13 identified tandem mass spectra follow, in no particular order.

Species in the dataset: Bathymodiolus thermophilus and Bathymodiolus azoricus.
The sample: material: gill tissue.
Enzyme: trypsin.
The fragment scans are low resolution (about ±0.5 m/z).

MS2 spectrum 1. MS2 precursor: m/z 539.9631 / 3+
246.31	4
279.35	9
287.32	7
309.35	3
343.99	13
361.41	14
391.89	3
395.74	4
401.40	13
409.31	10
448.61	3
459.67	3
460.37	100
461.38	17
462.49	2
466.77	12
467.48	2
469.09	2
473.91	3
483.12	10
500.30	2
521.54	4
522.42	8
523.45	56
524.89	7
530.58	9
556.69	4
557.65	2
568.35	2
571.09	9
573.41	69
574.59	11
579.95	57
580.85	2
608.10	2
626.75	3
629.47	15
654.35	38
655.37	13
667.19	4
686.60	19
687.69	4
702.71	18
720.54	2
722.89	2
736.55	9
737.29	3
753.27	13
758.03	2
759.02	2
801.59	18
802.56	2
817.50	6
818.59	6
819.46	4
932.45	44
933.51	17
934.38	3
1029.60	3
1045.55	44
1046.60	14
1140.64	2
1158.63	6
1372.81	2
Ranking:
1) LPNTDLYDLLVDVK: 99%
Formula: C74H120N16O24; Intensity explained: 85%
Annotated peaks: y2 at 246.31, y3 at 361.41, y4 at 460.37, y5 at 573.41, y5++ at 287.32, y6 at 686.60, y6++ at 343.99, y7 at 801.59, y7++ at 401.40, y8++ at 483.12, y13++ at 753.27, b6 at 654.35, b7 at 817.50, b8 at 932.45, b8++ at 466.77, b9 at 1045.55, b9++ at 523.45, b10 at 1158.63, b10++ at 579.95, b11++ at 629.47, b12 at 1372.81, b13++ at 736.55, y8-H2O++ at 473.91, y9-H2O++ at 530.58, b10-H2O at 1140.64, b10-H2O++ at 571.09, b7++ or b4-NH3 at 409.31, y4 M+1 at 461.38, y5 M+1 at 574.59, b6 M+1 at 655.37, y6 M+1 at 687.69, y7 M+1 at 802.56, b8 M+1 at 933.51, b9 M+1 at 1046.60

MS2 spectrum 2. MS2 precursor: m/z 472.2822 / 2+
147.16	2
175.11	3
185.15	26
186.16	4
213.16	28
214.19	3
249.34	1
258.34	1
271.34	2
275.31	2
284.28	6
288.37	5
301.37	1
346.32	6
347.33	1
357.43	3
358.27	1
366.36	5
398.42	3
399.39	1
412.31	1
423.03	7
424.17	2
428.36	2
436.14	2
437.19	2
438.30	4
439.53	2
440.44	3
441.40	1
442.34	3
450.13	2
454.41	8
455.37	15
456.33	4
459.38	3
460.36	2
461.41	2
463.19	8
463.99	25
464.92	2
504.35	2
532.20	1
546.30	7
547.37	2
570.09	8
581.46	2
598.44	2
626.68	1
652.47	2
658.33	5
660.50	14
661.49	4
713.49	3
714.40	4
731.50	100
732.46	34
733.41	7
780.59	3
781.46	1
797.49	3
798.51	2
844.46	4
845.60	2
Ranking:
1) VLANSLAQK: 99%
Formula: C41H74N12O13; Intensity explained: 66%
Annotated peaks: y1 at 147.16, y3 at 346.32, y4 at 459.38, y5 at 546.30, y6 at 660.50, y7 at 731.50, y7++ at 366.36, y8 at 844.46, b2 at 213.16, b3 at 284.28, b4 at 398.42, b6 at 598.44, b8 at 797.49, y4-NH3 at 442.34, y7-H2O at 713.49, y7-NH3 at 714.40, b7-NH3 at 652.47, b8-NH3 at 780.59, a2 at 185.15, parent-H2O++ at 463.19, y5 M+1 at 547.37, y6 M+1 at 661.49, y7 M+1 at 732.46, b8-NH3 M+1 at 781.46, y8 M+1 at 845.60

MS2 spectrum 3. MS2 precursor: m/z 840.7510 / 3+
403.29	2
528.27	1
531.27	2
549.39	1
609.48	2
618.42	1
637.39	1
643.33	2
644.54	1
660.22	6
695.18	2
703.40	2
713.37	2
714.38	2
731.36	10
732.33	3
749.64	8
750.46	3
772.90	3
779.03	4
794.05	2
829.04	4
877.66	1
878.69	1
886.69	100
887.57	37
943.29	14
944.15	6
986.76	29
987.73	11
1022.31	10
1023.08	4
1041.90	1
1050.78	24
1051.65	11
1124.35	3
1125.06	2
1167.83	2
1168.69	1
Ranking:
1) GESFGASIPNEITPEFVRDEVAR: 90%
Formula: C110H170N30O38; Intensity explained: 68%
Annotated peaks: y10++ at 609.48, y11++ at 660.22, y15++ at 886.69, y16++ at 943.29, y17++ at 986.76, y18++ at 1022.31, y19++ at 1050.78, y20++ at 1124.35, y21++ at 1167.83, y21+++ at 779.03, y14-H2O++ at 829.04, b8-H2O at 731.36, b13-H2O++ at 643.33, b8 or y20+++ at 749.64, b8-H2O M+1 at 732.33

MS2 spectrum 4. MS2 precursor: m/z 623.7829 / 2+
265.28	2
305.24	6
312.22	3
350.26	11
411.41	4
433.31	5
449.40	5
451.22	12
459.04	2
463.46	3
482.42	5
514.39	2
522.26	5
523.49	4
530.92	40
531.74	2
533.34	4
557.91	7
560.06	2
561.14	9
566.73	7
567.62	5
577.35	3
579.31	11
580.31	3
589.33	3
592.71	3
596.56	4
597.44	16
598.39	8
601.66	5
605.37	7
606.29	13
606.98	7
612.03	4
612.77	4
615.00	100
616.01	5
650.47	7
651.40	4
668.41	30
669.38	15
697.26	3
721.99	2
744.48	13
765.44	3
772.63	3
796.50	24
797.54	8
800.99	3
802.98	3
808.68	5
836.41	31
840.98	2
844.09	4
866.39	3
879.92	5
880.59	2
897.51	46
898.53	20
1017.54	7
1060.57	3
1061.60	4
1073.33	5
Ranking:
1) DAYTQADTYAK: 99%
Formula: C54H79N13O21; Intensity explained: 60%
Annotated peaks: y4 at 482.42, y5 at 597.44, y6 at 668.41, y7 at 796.50, y8 at 897.51, y9 at 1060.57, y9++ at 530.92, b3 at 350.26, b4 at 451.22, b5 at 579.31, b7 at 765.44, b8 at 866.39, y8-NH3 at 880.59, b4-H2O at 433.31, parent-H2O++ at 615.00, y5 M+1 at 598.39, y6 M+1 at 669.38, y7 M+1 at 797.54, y8 M+1 at 898.53

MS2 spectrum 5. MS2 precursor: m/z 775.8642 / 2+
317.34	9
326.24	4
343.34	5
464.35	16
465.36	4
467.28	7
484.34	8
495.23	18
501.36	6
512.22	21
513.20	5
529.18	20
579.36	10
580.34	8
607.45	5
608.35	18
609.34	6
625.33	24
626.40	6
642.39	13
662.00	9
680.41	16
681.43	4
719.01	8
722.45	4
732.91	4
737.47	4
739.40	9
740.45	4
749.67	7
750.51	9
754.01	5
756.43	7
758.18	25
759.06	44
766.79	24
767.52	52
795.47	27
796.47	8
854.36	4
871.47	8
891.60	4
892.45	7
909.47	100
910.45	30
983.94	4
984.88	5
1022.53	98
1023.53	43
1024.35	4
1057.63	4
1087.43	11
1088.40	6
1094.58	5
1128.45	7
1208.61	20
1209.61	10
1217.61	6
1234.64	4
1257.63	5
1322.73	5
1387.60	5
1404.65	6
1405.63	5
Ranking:
1) GGNNWLNDTDFGLK: 99%
Formula: C68H99N19O23; Intensity explained: 70%
Annotated peaks: y3 at 317.34, y4 at 464.35, y5 at 579.36, y6 at 680.41, y7 at 795.47, y8 at 909.47, y9 at 1022.53, y10 at 1208.61, y11 at 1322.73, y11++ at 662.00, y12++ at 719.01, b5 at 529.18, b6 at 642.39, b7 at 756.43, b8 at 871.47, b10 at 1087.43, b11 at 1234.64, b13 at 1404.65, y8-H2O at 891.60, y8-NH3 at 892.45, b4-NH3 at 326.24, b5-NH3 at 512.22, b6-NH3 at 625.33, b7-NH3 at 739.40, b8-NH3 at 854.36, b11-NH3 at 1217.61, b13-NH3 at 1387.60, a5 at 501.36, parent-H2O++ at 766.79, y4 M+1 at 465.36, b5-NH3 M+1 at 513.20, b6-NH3 M+1 at 626.40, y6 M+1 at 681.43, b7-NH3 M+1 at 740.45, y7 M+1 at 796.47, y8 M+1 at 910.45, y9 M+1 at 1023.53, b10 M+1 at 1088.40, y10 M+1 at 1209.61, b13 M+1 at 1405.63

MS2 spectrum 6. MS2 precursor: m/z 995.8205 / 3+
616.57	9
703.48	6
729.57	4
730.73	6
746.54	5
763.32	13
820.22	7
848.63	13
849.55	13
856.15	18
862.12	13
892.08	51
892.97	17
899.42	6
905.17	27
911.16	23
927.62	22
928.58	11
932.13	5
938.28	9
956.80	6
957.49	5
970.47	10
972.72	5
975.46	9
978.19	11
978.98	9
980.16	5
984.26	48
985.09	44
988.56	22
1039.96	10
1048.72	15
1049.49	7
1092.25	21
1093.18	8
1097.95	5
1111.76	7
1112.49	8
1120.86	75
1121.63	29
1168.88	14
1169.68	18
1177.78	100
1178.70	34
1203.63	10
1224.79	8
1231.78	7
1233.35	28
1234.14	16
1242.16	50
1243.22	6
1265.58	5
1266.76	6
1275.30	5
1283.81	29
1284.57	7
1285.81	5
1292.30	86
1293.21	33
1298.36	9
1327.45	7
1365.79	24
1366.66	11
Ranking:
1) VGVFTQNGSQNASGNFFNKPSTNVNASAK: 99%
Formula: C128H197N39O44; Intensity explained: 46%
Annotated peaks: y7 at 703.48, y10 at 988.56, y14++ at 763.32, y15++ at 820.22, y16++ at 848.63, y17++ at 892.08, y18++ at 927.62, y19++ at 984.26, y20++ at 1048.72, y21++ at 1092.25, y22++ at 1120.86, y23++ at 1177.78, y25++ at 1292.30, y26++ at 1365.79, b7 at 746.54, b12 at 1203.63, y10-H2O at 970.47

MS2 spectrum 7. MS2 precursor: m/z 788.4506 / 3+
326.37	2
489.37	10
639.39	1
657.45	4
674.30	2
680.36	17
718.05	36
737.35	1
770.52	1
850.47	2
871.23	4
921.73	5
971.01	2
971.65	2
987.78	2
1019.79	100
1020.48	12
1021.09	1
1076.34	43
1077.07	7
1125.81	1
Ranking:
1) IVLPVTGLIELHDILSNIM(ox)EK: 90%
Formula: C107H183N25O32S; Intensity explained: 82%
Annotated peaks: y6 at 737.35, y7 at 850.47, y15++ at 871.23, y16++ at 921.73, y18++ at 1019.79, y19++ at 1076.34, y19+++ at 718.05, b3 at 326.37, b7 at 680.36

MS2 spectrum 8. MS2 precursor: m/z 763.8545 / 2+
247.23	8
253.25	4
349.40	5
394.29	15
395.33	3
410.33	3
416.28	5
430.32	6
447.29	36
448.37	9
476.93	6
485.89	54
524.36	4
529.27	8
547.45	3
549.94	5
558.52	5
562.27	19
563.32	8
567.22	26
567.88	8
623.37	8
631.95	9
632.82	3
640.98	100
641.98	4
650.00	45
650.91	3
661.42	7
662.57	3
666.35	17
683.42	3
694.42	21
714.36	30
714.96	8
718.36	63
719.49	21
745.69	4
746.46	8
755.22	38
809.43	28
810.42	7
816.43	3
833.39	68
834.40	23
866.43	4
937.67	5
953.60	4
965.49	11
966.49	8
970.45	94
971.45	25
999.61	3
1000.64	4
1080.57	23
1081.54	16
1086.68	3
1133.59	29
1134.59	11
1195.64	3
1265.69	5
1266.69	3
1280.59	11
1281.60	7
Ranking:
1) VFFYHDGVDNASR: 99%
Formula: C69H95N19O21; Intensity explained: 85%
Annotated peaks: y4 at 447.29, y5 at 562.27, y6 at 661.42, y7 at 718.36, y8 at 833.39, y9 at 970.45, y9++ at 485.89, y10 at 1133.59, y10++ at 567.22, y11 at 1280.59, y11++ at 640.98, y12++ at 714.36, b2 at 247.23, b3 at 394.29, b5 at 694.42, b6 at 809.43, b7 at 866.43, b8 at 965.49, b9 at 1080.57, b11 at 1265.69, y4-NH3 at 430.32, y8-NH3 at 816.43, y11-H2O++ at 631.95, a4 at 529.27, a5 at 666.35, parent-H2O++ at 755.22, b3 M+1 at 395.33, y4 M+1 at 448.37, y5 M+1 at 563.32, y6 M+1 at 662.57, y7 M+1 at 719.49, b6 M+1 at 810.42, y8 M+1 at 834.40, b8 M+1 at 966.49, y9 M+1 at 971.45, b9 M+1 at 1081.54, y10 M+1 at 1134.59, b11 M+1 at 1266.69, y11 M+1 at 1281.60

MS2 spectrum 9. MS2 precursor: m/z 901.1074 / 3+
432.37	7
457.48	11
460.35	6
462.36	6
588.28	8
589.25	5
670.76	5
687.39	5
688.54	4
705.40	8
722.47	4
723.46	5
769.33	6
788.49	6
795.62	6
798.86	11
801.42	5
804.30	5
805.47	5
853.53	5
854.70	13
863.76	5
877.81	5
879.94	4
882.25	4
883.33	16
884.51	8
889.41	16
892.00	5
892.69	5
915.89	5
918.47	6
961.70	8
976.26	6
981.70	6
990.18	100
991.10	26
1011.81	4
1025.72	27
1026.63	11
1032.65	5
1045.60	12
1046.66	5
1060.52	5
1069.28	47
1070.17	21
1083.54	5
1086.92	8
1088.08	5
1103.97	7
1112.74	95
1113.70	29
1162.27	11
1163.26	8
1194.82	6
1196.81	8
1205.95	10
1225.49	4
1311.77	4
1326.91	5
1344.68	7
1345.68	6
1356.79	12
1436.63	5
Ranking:
1) SGFSVSSAGDVNGDGLDDLIVGAHNIGK: 90%
Formula: C114H181N33O43; Intensity explained: 46%
Annotated peaks: y8 at 795.62, y17++ at 854.70, y19++ at 961.70, y20++ at 990.18, y21++ at 1025.72, y22++ at 1069.28, y23++ at 1112.74, y24++ at 1162.27, y25++ at 1205.95, b8 at 723.46, y25-H2O++ at 1196.81, b8-H2O at 705.40

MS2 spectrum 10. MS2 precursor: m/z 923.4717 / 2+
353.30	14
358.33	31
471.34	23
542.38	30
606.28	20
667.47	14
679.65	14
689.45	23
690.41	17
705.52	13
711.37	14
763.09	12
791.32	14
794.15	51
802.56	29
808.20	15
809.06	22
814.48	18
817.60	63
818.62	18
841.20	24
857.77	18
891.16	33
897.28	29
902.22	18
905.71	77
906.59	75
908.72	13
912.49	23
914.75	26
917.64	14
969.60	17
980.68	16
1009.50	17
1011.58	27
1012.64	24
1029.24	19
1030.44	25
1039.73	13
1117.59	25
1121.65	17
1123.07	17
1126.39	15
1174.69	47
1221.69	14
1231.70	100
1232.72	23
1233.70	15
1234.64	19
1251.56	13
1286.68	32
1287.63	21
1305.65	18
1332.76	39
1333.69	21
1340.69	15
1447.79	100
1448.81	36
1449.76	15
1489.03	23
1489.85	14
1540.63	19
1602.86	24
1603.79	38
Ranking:
1) EIGVDTGGSNVQFALNPK: 99%
Formula: C80H128N22O28; Intensity explained: 47%
Annotated peaks: y3 at 358.33, y4 at 471.34, y5 at 542.38, y6 at 689.45, y7 at 817.60, y10 at 1117.59, y11 at 1174.69, y12 at 1231.70, y13 at 1332.76, y14 at 1447.79, y16 at 1603.79, y16++ at 802.56, b16 at 1602.86, b8-H2O at 711.37, b10-H2O at 912.49, b11-H2O at 1011.58, b13-H2O at 1286.68, parent-H2O++ at 914.75, y7 M+1 at 818.62, y12 M+1 at 1232.72, y13 M+1 at 1333.69, y14 M+1 at 1448.81

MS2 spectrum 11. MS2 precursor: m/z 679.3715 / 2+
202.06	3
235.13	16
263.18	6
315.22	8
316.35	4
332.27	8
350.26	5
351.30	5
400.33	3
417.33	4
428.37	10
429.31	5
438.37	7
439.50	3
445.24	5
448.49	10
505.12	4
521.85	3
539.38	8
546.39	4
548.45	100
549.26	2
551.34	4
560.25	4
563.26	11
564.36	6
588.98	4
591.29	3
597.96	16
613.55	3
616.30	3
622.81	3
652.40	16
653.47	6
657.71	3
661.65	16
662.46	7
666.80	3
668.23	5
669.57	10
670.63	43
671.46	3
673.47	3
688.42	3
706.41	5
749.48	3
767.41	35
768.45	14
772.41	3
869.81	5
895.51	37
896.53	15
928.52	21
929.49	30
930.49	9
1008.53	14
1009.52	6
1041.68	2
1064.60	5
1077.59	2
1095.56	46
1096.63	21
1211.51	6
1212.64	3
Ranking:
1) YVSLKDTISGFK: 99%
Formula: C63H100N14O19; Intensity explained: 69%
Annotated peaks: y4 at 438.37, y5 at 551.34, y6 at 652.40, y7 at 767.41, y8 at 895.51, y8++ at 448.49, y9 at 1008.53, y10 at 1095.56, y10++ at 548.45, y11++ at 597.96, b2 at 263.18, b3 at 350.26, b5 at 591.29, b6 at 706.41, b10 at 1064.60, b11 at 1211.51, y7-H2O at 749.48, y10-H2O at 1077.59, b3-H2O at 332.27, b4-H2O at 445.24, b6-H2O at 688.42, a2 at 235.13, a5 at 563.26, parent-H2O++ at 670.63, y6 M+1 at 653.47, y7 M+1 at 768.45, y8 M+1 at 896.53, y9 M+1 at 1009.52, y10 M+1 at 1096.63, b11 M+1 at 1212.64

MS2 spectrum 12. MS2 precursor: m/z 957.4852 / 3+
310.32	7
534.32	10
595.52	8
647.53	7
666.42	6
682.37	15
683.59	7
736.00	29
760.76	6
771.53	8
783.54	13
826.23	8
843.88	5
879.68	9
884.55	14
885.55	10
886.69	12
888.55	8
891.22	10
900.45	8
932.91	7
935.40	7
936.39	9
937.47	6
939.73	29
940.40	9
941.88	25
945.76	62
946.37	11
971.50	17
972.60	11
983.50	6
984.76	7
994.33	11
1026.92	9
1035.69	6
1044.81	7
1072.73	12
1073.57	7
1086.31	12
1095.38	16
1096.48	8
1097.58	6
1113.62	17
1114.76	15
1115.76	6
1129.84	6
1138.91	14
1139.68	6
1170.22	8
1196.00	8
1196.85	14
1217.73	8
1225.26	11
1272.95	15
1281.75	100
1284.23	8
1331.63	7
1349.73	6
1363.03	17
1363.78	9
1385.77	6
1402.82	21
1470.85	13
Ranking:
1) EHSFAINTTLPIIVDFTSTTSDGIYK: 99%
Formula: C130H200N30O43; Intensity explained: 32%
Annotated peaks: y2 at 310.32, y5 at 595.52, y6 at 682.37, y7 at 783.54, y8 at 884.55, y9 at 971.50, y10 at 1072.73, b8 at 900.45, b18++ at 994.33, b19++ at 1044.81, b20++ at 1095.38, b21++ at 1138.91, b25++ at 1363.03, b9-H2O at 983.50, b16-H2O++ at 891.22, b17-H2O++ at 941.88, b19-H2O++ at 1035.69, b20-H2O++ at 1086.31, b21-H2O++ at 1129.84, a7 at 771.53, y8 M+1 at 885.55, y9 M+1 at 972.60, y10 M+1 at 1073.57

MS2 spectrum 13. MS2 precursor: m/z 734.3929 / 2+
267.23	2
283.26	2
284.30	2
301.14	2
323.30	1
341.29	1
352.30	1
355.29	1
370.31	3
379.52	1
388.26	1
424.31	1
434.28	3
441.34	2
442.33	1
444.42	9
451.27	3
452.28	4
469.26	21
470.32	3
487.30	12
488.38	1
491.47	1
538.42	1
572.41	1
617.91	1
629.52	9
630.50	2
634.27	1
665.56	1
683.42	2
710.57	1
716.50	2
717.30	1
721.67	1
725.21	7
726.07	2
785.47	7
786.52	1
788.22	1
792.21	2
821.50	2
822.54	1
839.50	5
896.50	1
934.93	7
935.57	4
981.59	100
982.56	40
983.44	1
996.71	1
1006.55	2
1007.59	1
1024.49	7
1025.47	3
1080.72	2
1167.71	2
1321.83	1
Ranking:
1) DGQSVPVGVGQPSLK: 99%
Formula: C63H106N18O22; Intensity explained: 75%
Annotated peaks: y4 at 444.42, y5 at 572.41, y6 at 629.52, y8 at 785.47, y10 at 981.59, y11 at 1080.72, y12 at 1167.71, b5 at 487.30, b7 at 683.42, b9 at 839.50, b11 at 1024.49, b4-H2O at 370.31, b5-H2O at 469.26, b9-H2O at 821.50, b5 M+1 at 488.38, y6 M+1 at 630.50, y8 M+1 at 786.52, y10 M+1 at 982.56, b11 M+1 at 1025.47